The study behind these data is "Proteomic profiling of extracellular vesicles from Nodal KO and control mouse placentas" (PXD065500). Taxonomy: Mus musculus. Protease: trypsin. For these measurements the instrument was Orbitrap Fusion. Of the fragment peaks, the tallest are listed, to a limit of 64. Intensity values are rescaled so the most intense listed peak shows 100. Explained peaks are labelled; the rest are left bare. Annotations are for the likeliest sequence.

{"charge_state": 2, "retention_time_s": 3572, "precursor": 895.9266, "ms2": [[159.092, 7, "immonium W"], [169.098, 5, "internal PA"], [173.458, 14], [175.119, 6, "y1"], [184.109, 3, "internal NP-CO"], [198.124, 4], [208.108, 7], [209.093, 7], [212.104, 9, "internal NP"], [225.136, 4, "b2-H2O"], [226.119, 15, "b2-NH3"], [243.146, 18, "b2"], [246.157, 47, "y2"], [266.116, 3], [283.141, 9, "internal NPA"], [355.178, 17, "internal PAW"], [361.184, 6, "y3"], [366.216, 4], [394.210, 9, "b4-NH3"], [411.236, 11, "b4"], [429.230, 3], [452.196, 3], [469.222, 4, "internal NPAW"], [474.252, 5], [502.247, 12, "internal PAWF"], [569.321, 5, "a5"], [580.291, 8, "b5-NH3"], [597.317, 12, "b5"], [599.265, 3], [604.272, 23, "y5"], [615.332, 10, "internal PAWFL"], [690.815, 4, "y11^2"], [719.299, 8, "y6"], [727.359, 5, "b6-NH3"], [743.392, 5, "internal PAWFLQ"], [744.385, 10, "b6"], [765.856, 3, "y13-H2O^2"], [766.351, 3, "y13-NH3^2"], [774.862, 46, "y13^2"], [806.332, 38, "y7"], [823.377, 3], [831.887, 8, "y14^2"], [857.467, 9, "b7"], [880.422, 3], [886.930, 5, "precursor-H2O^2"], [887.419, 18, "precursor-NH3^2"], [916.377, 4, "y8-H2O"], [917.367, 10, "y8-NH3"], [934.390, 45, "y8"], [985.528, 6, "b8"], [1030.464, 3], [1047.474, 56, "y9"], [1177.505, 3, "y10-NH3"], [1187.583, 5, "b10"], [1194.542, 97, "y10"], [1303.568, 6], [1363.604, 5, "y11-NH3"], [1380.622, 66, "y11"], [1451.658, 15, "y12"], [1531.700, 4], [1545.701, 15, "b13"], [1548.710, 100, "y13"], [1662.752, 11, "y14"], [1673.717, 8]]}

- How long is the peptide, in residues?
  The peptide has 15 residues.

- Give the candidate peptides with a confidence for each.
  KNPAWFLQSDNEDAR
Confidence: confident, 99%

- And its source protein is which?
  Prolactin-2C2 (Prl2c2, P04095), residues 175 to 189; it is shared, with other genes numbering 2.

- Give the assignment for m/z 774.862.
  Ion: y13^2. m/z: 774.862. Corresponds to the last 13 residues (PAWFLQSDNEDAR), charge 2+.